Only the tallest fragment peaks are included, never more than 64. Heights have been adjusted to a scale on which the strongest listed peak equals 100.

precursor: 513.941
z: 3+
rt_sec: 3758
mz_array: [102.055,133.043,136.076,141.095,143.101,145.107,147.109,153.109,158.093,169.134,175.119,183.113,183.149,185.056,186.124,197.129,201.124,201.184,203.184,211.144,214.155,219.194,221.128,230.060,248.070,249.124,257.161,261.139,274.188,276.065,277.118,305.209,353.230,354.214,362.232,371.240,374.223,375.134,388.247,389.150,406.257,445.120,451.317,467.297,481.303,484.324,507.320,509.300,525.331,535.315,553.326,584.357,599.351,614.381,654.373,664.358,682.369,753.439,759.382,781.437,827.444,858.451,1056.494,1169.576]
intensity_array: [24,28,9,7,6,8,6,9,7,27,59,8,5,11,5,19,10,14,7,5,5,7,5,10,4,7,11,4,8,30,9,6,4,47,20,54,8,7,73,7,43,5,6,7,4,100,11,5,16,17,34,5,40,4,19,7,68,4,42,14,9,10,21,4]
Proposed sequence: (+304.21)-TFEVC(+57.02)DLPVR (prob. 0.99)
Elemental formula: C61[13C]7H110N17[15N]O20S
Calculated monoisotopic mass: 1538.8070 Da
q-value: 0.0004
Protein match: Coatomer subunit beta' (Copb2, O35142)
Location: 52-61
Measured neutral mass: 1538.801 Da
Order taken from the database: none
Peak assignments:
102.055,immonium E
133.043,immonium C(cam)
158.093,y1-NH3+
169.134,internal PV-CO
175.119,y1+
183.149,internal LP-CO
186.124,y3++
197.129,internal PV
211.144,internal LP
248.070,internal C(+57.02)D-CO
249.124,internal FE-CO
257.161,y2-NH3+
274.188,y2+
276.065,internal C(+57.02)D
277.118,internal FE
305.209,tag ion
353.230,y3-H2O+
354.214,y3-NH3+
371.240,y3+
375.134,internal VC(+57.02)D
389.150,internal EVC(+57.02)
406.257,b1+
467.297,y4-NH3+
484.324,y4+
525.331,a2+
535.315,b2-H2O+
553.326,b2+
599.351,y5+
654.373,a3+
664.358,b3-H2O+
682.369,b3+
753.439,a4+
759.382,y6+
781.437,b4+
858.451,y7+
1056.494,b6+
1169.576,b7+

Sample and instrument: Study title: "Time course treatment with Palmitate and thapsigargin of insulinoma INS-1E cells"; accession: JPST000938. The analysed material came from Rattus rattus. The sample: material: INS-1E insulinoma cells; strain: INS-1E. Digest: trypsin. Fragmentation by HCD; spectra measured on LTQ Orbitrap Velos.